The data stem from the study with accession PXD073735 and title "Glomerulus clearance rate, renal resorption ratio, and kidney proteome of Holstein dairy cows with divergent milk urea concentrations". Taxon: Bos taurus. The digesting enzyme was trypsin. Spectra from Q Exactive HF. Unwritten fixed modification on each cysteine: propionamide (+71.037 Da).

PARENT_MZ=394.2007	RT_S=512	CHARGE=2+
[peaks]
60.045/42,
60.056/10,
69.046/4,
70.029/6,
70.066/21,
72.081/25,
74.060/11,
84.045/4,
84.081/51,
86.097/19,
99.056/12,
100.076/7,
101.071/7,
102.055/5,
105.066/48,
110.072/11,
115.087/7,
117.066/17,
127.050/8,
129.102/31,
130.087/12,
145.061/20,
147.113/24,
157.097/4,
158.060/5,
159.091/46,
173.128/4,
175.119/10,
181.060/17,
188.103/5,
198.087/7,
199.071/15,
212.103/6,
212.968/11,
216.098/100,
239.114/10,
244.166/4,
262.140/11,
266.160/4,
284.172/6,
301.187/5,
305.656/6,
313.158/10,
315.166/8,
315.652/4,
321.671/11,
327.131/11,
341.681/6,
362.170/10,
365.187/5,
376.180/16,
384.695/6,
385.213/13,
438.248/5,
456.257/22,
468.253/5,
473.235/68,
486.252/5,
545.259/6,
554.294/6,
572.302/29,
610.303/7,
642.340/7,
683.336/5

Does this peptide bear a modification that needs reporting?
No reportable modification.

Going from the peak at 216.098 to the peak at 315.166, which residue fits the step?
Gap 99.068: valine (V), residue mass 99.068.

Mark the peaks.
147.113 is y1, 262.140 is y2, 376.180 is y3, 473.235 is y4, 572.302 is y5, 216.098 is b2, 315.166 is b3, 129.102 is y1-H2O, 130.087 is y1-NH3, 554.294 is y5-H2O, 683.336 is y6-NH3, 341.681 is y6-H2O^2, 198.087 is b2-H2O, 199.071 is b2-NH3, 60.045 is a1, 188.103 is a2, 212.103 is internal PN, 327.131 is internal PND, 70.066 is imm. P, 72.081 is imm. V, 84.045 is imm. Q-NH3, 84.081 is imm. K-NH3, 101.071 is imm. Q

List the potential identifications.
SQVPNDK
Probability: 99%

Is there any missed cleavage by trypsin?
There are none.